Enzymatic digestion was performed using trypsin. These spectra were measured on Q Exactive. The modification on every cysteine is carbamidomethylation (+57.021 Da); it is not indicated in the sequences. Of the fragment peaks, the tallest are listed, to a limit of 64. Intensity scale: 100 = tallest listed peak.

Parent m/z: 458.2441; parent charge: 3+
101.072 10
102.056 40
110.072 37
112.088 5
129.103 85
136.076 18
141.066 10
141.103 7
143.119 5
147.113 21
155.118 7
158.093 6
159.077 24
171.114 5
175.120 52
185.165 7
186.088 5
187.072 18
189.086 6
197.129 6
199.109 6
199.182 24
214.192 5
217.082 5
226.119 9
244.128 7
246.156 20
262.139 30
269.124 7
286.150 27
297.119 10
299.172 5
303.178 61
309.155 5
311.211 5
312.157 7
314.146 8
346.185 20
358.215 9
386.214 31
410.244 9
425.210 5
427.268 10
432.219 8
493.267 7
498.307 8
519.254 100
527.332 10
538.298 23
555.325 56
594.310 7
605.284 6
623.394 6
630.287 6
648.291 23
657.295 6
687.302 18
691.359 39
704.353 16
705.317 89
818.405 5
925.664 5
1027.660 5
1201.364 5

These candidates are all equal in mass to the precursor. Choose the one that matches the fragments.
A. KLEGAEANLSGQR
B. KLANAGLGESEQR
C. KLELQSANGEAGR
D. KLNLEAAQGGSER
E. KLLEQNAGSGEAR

Candidate B: KLANAGLGESEQR. Ion types: b and y; matched: 2 for A, 10 for B, 3 for C, 1 for D and 4 for E.

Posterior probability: 99%
Fragment ions: 519.254 is y4, 705.317 is y6, 303.178 is y2, 555.325 is b6, 175.120 is y1, 102.056 is imm. E, 286.150 is y2-NH3, 159.077 is int. GE-CO, 538.298 is b6-NH3, 648.291 is y5, 187.072 is int. GE, 687.302 is y6-H2O, 101.072 is imm. Q, 527.332 is a6, 427.268 is b4, 410.244 is b4-NH3, 432.219 is y3, 314.146 is int. ANAG, 498.307 is b5, 158.093 is y1-NH3, 630.287 is y5-H2O, 189.086 is int. ES-CO, 143.119 is int. GL-CO, 818.405 is y7, 171.114 is int. GL, 186.088 is int. AN, 299.172 is int. LAN, 112.088 is imm. R-NH3, 214.192 is a2, 217.082 is int. ES